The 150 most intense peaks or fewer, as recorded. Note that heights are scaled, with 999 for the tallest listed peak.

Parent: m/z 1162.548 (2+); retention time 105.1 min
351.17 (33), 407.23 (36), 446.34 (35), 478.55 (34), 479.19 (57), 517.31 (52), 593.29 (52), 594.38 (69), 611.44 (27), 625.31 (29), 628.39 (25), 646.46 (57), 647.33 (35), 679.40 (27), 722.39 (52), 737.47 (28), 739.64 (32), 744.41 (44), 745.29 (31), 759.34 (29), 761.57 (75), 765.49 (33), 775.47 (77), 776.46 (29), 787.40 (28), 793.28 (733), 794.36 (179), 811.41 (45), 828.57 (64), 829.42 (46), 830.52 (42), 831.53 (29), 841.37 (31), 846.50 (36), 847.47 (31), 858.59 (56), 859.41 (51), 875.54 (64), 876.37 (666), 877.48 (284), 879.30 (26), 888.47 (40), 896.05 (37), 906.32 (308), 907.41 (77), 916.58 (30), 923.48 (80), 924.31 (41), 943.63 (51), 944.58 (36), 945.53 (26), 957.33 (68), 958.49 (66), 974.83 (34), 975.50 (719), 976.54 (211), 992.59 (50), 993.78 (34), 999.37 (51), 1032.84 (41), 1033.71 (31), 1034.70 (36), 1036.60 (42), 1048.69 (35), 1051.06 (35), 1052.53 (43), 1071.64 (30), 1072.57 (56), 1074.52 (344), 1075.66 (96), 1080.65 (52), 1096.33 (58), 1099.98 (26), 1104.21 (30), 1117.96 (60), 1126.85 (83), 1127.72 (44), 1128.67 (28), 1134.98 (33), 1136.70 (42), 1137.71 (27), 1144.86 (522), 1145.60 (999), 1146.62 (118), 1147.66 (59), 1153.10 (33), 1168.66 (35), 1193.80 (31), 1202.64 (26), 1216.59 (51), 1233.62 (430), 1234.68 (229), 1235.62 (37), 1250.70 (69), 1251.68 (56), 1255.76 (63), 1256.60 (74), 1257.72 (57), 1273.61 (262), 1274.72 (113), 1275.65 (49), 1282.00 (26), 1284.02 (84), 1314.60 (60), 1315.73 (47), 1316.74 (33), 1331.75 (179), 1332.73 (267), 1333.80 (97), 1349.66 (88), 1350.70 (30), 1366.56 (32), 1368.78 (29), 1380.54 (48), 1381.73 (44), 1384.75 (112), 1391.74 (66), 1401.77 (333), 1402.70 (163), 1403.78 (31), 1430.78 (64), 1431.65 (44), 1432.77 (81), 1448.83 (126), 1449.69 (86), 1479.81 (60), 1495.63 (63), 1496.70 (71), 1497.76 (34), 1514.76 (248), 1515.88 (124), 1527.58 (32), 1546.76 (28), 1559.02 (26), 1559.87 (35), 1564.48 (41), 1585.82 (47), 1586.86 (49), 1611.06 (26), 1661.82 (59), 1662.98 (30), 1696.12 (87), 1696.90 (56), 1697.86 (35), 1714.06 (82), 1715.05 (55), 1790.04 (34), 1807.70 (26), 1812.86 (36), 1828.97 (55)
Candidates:
1. (cam)-QFYDQALQQAVVDDEANNAK (confidence 0.50)
2. QFYD(cam)QALQQAVVDDEANNAK (confidence 0.05)
Measured neutral mass: 2323.081 Da
Peak annotations (best match):
  446.34 y4
  479.19 b3-NH3
  517.31 y5
  593.29 b4-H2O
  646.46 y6
  722.39 b5-NH3
  793.28 b6-NH3 or y15++
  876.37 y8
  877.48 y8 isotope
  906.32 b7-NH3 or y17-H2O++
  923.48 b7
  924.31 b7 isotope
  975.50 y9
  976.54 y9 isotope
  1074.52 y10
  1075.66 y10 isotope
  1145.60 y11
  1146.62 y11 isotope
  1233.62 b10-NH3
  1234.68 b10-NH3 isotope
  1250.70 b10
  1251.68 b10 isotope
  1256.60 y12-NH3
  1257.72 y12-NH3 isotope
  1273.61 y12
  1274.72 y12 isotope
  1331.75 b11-H2O
  1332.73 b11-NH3
  1333.80 b11-NH3 isotope
  1349.66 b11
  1350.70 b11 isotope
  1384.75 y13-NH3
  1401.77 y13
  1402.70 y13 isotope
  1430.78 b12-H2O
  1448.83 b12
  1449.69 b12 isotope
  1514.76 y14
  1515.88 y14 isotope
  1546.76 b13-NH3
  1585.82 y15
  1586.86 y15 isotope
  1661.82 b14-NH3
  1662.98 b14-NH3 isotope
  1714.06 y16
  1715.05 y16 isotope
  1828.97 y17

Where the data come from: The specimen is from Canis lupus familiaris. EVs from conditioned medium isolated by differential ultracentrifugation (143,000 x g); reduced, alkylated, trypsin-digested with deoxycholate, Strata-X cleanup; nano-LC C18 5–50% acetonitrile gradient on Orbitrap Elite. The enzyme used for digestion was trypsin. MS/MS acquired on LTQ Orbitrap Elite. Expect fragment mass errors of up to 0.5 m/z.